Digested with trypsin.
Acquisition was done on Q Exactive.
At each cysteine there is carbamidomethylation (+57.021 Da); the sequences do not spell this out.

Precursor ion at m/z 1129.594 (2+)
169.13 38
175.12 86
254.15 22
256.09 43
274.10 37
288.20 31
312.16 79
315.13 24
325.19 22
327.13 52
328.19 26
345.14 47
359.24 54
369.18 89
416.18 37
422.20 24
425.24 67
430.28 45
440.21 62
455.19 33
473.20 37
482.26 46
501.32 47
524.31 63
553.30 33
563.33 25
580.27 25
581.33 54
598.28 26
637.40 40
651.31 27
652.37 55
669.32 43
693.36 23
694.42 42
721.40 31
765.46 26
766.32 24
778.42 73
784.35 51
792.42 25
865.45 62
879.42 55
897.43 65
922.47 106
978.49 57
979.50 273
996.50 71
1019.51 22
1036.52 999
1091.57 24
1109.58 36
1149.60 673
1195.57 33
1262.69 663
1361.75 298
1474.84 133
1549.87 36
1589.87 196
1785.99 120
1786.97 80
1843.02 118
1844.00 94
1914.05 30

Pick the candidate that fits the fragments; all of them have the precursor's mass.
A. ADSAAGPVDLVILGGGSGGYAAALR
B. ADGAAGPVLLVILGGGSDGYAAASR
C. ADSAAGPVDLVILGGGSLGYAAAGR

The peptide is ADSAAGPVDLVILGGGSGGYAAALR (A).

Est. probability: 99%
What each peak is:
1036.52  y12
1149.60  y13
1262.69  y14
1361.75  y15
979.50  y11
1589.87  y17
1474.84  y16
1785.99  y19
1843.02  y20
922.47  y10
369.18  internal GPVD
175.12  y1
312.16  internal PVD
778.42  y8
996.50  b11
425.24  internal PVDL
897.43  b10
524.31  internal PVDLV
865.45  y9
978.49  b11-H2O
879.42  b10-H2O
359.24  y3
327.13  b4-H2O
784.35  b9
345.14  b4
501.32  y5
430.28  y4
669.32  b8
256.09  b3-H2O
637.40  internal PVDLVI
274.10  b3
473.20  b6
416.18  b5
1109.58  b12
455.19  b6-H2O
288.20  y2
721.40  y7
1914.05  y21
651.31  b8-H2O
328.19  internal VDL
1091.57  b12-H2O
325.19  internal AGPV
254.15  internal GPV